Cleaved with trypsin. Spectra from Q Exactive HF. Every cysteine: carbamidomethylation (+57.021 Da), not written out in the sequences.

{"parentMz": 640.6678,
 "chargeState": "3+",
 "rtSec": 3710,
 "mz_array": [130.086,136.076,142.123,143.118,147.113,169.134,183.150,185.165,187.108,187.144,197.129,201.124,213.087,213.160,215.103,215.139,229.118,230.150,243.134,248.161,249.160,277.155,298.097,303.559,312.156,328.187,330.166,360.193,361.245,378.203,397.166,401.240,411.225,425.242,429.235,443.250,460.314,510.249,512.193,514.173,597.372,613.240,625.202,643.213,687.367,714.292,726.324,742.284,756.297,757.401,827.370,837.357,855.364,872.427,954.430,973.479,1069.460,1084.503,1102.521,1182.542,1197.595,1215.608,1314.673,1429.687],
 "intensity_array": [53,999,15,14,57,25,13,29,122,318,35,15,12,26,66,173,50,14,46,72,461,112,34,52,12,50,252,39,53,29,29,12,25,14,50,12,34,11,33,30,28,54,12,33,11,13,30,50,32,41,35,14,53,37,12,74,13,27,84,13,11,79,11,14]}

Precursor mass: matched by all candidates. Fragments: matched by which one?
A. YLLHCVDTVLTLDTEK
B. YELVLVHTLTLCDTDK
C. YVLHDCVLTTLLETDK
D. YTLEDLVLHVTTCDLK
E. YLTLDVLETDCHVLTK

YLTLDVLETDCHVLTK, choice E. Matched fragment ions of the b and y series: 2 for A, 1 for B, 1 for C, 3 for D and 13 for E.

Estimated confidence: 99%
Annotated peaks:
| m/z | ion |
|---|---|
| 130.086 | y1-NH3 |
| 136.076 | imm Y |
| 147.113 | y1 |
| 185.165 | int(VL-CO) |
| 187.108 | int(DV-CO) |
| 187.144 | int(LT-CO) |
| 197.129 | int(LT-H2O) |
| 201.124 | int(LD-CO) |
| 213.160 | int(VL) |
| 215.103 | int(DV) |
| 215.139 | int(LT) |
| 229.118 | int(LD) |
| 230.150 | y2-H2O |
| 243.134 | int(LE) |
| 248.161 | y2 |
| 249.160 | a2 |
| 277.155 | b2 |
| 298.097 | int(CH) |
| 312.156 | int(TLD-H2O) |
| 328.187 | int(LDV) |
| 330.166 | int(TLD) |
| 360.193 | b3-H2O |
| 361.245 | y3 |
| 378.203 | b3 |
| 397.166 | int(CHV) |
| 429.235 | int(TLDV) |
| 443.250 | int(LTLD) |
| 460.314 | y4 |
| 510.249 | int(CHVL) |
| 512.193 | int(DCHV) |
| 514.173 | int(TDCH) |
| 597.372 | y5 |
| 687.367 | b6-H2O |
| 757.401 | y6 |
| 872.427 | y7 |
| 973.479 | y8 |
| 1084.503 | y9-H2O |
| 1102.521 | y9 |
| 1197.595 | y10-H2O |
| 1215.608 | y10 |
| 1314.673 | y11 |